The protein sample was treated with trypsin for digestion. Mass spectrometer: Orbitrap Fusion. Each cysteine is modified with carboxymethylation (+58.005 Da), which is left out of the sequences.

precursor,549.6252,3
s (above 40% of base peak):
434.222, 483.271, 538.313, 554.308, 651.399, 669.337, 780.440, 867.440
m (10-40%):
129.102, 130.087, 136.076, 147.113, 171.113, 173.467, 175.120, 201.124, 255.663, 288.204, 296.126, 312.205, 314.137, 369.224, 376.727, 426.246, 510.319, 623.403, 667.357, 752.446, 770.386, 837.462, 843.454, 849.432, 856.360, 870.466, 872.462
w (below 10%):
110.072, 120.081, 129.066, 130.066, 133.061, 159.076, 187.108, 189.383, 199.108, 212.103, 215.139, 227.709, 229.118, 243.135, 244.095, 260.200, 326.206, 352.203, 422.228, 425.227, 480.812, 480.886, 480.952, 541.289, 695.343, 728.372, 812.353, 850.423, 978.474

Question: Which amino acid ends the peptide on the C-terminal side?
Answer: Arginine, symbol R.

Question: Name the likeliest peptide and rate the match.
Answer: GRGPGLLEPTDAGGPPR
Assignment confidence: 99%

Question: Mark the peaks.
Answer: AG internal at 129.066, GL internal at 171.113, y_1 at 175.120, PT internal at 199.108, GPG internal at 212.103, LE-CO internal at 215.139, LE internal at 243.135, DAG internal at 244.095, PTD-H2O internal at 296.126, PTD internal at 314.137, b_7 2+ at 326.206, y_3-NH3 at 352.203, y_3 at 369.224, b_5 at 425.227, y_4 at 426.246, y_9 2+ at 434.222, y_5 at 483.271, a_6 at 510.319, b_6 at 538.313, y_6 at 554.308, a_7 at 623.403, b_7 at 651.399, y_7 at 669.337, b_16-NH3 2+ at 728.372, a_8 at 752.446, y_8 at 770.386, b_8 at 780.440, y_9-H2O at 849.432, y_9 at 867.440, y_10-H2O at 978.474

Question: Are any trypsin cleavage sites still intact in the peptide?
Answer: Total missed: 1 (after R2).